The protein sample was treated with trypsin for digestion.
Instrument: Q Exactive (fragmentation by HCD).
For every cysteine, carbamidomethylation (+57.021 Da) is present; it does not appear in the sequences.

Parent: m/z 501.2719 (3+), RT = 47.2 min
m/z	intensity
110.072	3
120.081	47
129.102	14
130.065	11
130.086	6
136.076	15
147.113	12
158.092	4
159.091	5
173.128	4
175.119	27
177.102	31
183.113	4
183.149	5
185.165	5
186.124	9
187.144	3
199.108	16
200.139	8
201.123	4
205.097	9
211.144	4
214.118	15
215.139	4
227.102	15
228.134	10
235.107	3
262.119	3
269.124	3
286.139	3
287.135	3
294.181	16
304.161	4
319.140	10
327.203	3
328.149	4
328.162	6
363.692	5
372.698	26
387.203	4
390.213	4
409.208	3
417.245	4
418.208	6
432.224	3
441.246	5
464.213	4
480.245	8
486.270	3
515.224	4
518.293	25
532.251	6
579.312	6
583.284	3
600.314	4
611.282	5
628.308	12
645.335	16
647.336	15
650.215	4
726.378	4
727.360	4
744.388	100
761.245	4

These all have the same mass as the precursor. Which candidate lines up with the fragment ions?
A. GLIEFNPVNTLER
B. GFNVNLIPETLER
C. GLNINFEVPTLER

B fits best. The b and y ion matches total 4 for A, 12 for B and 4 for C.

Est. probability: 99%
Interpreted peaks: [(120.081, "immonium F"), (158.092, "y1-NH3"), (175.119, "y1"), (177.102, "a2"), (183.149, "IP-CO internal"), (186.124, "NV-CO internal"), (187.144, "TL-CO internal"), (199.108, "PE-CO internal"), (200.139, "NL-CO internal"), (205.097, "b2"), (211.144, "IP internal"), (214.118, "NV internal"), (215.139, "TL internal"), (227.102, "PE internal"), (228.134, "NL internal"), (262.119, "FN internal"), (287.135, "y2-NH3"), (304.161, "y2"), (319.140, "b3"), (327.203, "VNL internal"), (328.149, "PET internal"), (328.162, "NVN internal"), (363.692, "y6-H2O^2+"), (372.698, "y6^2+"), (390.213, "a4"), (417.245, "y3"), (418.208, "b4"), (441.246, "NVNL internal"), (515.224, "b5-NH3"), (518.293, "y4"), (532.251, "b5"), (628.308, "b6-NH3"), (645.335, "b6"), (647.336, "y5"), (726.378, "y6-H2O"), (727.360, "y6-NH3"), (744.388, "y6")]